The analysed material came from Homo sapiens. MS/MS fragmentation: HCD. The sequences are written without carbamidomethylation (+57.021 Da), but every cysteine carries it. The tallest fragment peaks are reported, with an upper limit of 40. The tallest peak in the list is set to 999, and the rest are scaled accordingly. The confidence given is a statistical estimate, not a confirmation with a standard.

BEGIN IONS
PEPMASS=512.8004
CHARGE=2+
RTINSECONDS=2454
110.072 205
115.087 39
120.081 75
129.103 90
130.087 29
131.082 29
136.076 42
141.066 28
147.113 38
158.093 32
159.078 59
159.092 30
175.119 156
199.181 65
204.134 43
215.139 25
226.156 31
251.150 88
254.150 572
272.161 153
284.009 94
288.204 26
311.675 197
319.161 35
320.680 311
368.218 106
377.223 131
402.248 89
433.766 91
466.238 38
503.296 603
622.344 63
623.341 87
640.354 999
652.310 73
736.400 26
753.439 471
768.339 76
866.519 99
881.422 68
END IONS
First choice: GTLLHTNLR (secure, 99%)
Molecular formula: C44H77N15O13; Calculated monoisotopic mass: 1023.5825 Da; Share of listed intensity explained: 83%; Protein match: Neurogenic locus notch homolog protein 2 (NOTCH2, Q04721); Neutral mass: 1023.586 Da; Order not fixed by the main ion series: G1-T2
Matched peaks:
mz,ion
110.072,imm. H
131.082,a2
141.066,b2-H2O
158.093,y1-NH3
159.078,b2
175.119,y1
215.139,internal-TL
251.150,internal-LH
254.150,b3-H2O
272.161,b3
288.204,y2
311.675,y5-H2O++
320.680,y5++
368.218,y6-H2O++
377.223,y6++
402.248,y3
433.766,y7++
466.238,internal-LHTN
503.296,y4
622.344,y5-H2O
640.354,y5
753.439,y6
866.519,y7